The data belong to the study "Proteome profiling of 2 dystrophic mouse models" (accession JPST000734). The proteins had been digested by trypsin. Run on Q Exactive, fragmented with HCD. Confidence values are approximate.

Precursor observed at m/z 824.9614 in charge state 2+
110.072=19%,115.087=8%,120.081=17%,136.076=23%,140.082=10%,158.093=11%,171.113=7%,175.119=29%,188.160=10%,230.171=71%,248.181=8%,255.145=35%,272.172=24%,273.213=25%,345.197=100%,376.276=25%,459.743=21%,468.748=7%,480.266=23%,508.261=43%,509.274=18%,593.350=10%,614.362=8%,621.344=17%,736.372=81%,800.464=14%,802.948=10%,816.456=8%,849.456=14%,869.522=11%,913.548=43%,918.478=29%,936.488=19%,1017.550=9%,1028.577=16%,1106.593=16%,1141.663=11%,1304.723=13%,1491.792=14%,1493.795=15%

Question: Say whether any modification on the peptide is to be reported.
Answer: Yes, list a TMT 6/10/11-plex tag on the N-terminus.

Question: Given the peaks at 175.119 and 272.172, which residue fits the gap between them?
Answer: Difference 97.053, in line with proline (P) (residue mass 97.053).

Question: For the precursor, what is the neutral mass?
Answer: Neutral mass: 1647.908 Da; formula: (m/z − 1.00728) × 2.

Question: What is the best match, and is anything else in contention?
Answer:
- [TMT6plex]-DYIDISVAVATPR (0.99)

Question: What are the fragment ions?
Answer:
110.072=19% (n/a),115.087=8% (n/a),120.081=17% (n/a),136.076=23% (Y immonium),140.082=10% (n/a),158.093=11% (y1-NH3),171.113=7% (internal VA),175.119=29% (y1),188.160=10% (n/a),230.171=71% (cleaved tag),248.181=8% (n/a),255.145=35% (y2-NH3),272.172=24% (y2),273.213=25% (n/a),345.197=100% (b1),376.276=25% (n/a),459.743=21% (n/a),468.748=7% (n/a),480.266=23% (a2),508.261=43% (b2),509.274=18% (n/a),593.350=10% (a3),614.362=8% (y6),621.344=17% (b3),736.372=81% (b4),800.464=14% (y8),802.948=10% (n/a),816.456=8% (n/a),849.456=14% (b5),869.522=11% (n/a),913.548=43% (y9),918.478=29% (b6-H2O),936.488=19% (b6),1017.550=9% (b7-H2O),1028.577=16% (y10),1106.593=16% (b8),1141.663=11% (y11),1304.723=13% (y12),1491.792=14% (n/a),1493.795=15% (n/a)

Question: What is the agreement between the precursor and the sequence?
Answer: Since the calculated m/z is 824.9590, the error works out to +2.9 ppm.

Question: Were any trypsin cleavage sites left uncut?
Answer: No site was missed.

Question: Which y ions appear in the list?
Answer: y1, y2, y6, y8, y9, y10, y11 and y12.